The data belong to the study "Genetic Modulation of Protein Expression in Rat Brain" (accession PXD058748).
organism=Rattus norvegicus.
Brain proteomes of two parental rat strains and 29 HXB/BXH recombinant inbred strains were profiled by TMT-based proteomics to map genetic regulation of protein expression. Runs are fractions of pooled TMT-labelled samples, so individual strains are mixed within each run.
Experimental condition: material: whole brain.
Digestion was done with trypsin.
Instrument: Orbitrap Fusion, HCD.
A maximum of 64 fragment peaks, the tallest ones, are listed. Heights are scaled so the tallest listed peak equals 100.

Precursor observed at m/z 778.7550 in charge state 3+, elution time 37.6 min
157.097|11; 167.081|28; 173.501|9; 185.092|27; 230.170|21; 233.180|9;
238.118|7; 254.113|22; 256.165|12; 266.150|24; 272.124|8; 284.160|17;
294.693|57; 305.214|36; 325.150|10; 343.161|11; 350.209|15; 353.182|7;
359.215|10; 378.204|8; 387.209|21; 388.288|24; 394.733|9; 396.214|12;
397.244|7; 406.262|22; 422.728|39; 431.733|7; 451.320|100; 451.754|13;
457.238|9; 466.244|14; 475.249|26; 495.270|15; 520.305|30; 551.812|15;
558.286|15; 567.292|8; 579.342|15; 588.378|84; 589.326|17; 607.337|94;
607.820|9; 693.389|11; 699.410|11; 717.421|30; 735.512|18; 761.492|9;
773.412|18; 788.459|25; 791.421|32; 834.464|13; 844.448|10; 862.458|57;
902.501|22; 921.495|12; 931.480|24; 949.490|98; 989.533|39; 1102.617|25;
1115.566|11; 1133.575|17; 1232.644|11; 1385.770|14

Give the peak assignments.
m/z 451.320: y1
m/z 588.378: y2
m/z 294.693: y2++
m/z 717.421: y3
m/z 359.215: y3++
m/z 788.459: y4
m/z 394.733: y4++
m/z 902.501: y5
m/z 451.754: y5++
m/z 989.533: y6
m/z 495.270: y6++
m/z 1102.617: y7
m/z 551.812: y7++
m/z 1385.770: y10
m/z 693.389: y10++
m/z 406.262: b1
m/z 520.305: b2
m/z 607.337: b3
m/z 791.421: b5
m/z 862.458: b6
m/z 949.490: b7
m/z 1133.575: b9
m/z 1232.644: b10
m/z 699.410: y3-H2O
m/z 350.209: y3-H2O++
m/z 589.326: b3-H2O
m/z 773.412: b5-H2O
m/z 844.448: b6-H2O
m/z 931.480: b7-H2O
m/z 1115.566: b9-H2O
m/z 579.342: a3
m/z 834.464: a6
m/z 921.495: a7
m/z 157.097: int(SP-CO)
m/z 167.081: int(SP-H2O)
m/z 185.092: int(SP)
m/z 254.113: int(SPS-H2O)
m/z 266.150: int(PSV-H2O)
m/z 272.124: int(SPS)
m/z 284.160: int(PSV)
m/z 343.161: int(SPSA)
m/z 397.244: int(PSVL)
m/z 305.214: tag ion

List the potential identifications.
[+304.2071]-TNSPSASPSVLSNAEHK[+304.2071], 0.99

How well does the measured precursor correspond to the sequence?
A theoretical m/z of 778.7564 puts the error at -1.7 ppm.